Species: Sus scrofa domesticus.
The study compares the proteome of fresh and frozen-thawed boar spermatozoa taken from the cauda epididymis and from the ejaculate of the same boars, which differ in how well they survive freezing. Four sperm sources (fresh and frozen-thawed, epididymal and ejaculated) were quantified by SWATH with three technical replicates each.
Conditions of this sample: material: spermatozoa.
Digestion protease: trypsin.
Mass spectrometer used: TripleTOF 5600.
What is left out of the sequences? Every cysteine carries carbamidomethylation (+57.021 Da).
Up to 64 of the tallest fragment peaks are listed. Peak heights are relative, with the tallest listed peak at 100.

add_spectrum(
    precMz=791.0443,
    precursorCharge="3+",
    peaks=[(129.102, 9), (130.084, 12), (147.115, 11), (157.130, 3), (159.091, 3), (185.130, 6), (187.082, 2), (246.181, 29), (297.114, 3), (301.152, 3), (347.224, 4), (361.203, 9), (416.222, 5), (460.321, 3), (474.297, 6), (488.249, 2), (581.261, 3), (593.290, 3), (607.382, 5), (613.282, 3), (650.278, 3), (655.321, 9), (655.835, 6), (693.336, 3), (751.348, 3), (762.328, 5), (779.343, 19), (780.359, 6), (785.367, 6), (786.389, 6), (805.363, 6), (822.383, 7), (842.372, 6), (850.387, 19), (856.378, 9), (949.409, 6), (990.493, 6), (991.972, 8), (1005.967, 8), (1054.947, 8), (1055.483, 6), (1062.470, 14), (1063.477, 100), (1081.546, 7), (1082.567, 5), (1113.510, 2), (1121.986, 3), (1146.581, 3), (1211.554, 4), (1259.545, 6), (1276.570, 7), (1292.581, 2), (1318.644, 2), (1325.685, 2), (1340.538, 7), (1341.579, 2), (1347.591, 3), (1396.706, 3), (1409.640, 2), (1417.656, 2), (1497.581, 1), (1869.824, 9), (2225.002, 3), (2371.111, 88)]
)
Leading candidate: RYICGEAPDYDRSQWLDVK (prob. 99%)
Mods: only the fixed ones
Monoisotopic mass: 2370.1063 Da
Error: +2.0 ppm
Matched intensity: 70%
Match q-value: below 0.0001
Species: Sus scrofa
Residues the ladder does not order: R1-C4, G5-E6, P8-D9, R12-Q14
Fragment annotation: y1-H2O = 129.10; y1-NH3 = 130.08; y1 = 147.12; Imm-W = 159.09; y2 = 246.18; y3 = 361.20; b3-NH3 = 416.22; y4 = 474.30; b4 = 593.29; y10(2+) = 655.32; b6-NH3 = 762.33; b6 = 779.34; prec-NH3(3+) = 785.37; b7 = 850.39; b14(2+) = 856.38; b15(2+) = 949.41; b16(2+) = 1005.97; b17-NH3(2+) = 1054.95; b9 = 1062.47; b17(2+) = 1063.48; y9 = 1146.58; b11 = 1340.54; b18 = 2225.00; prec = 2371.11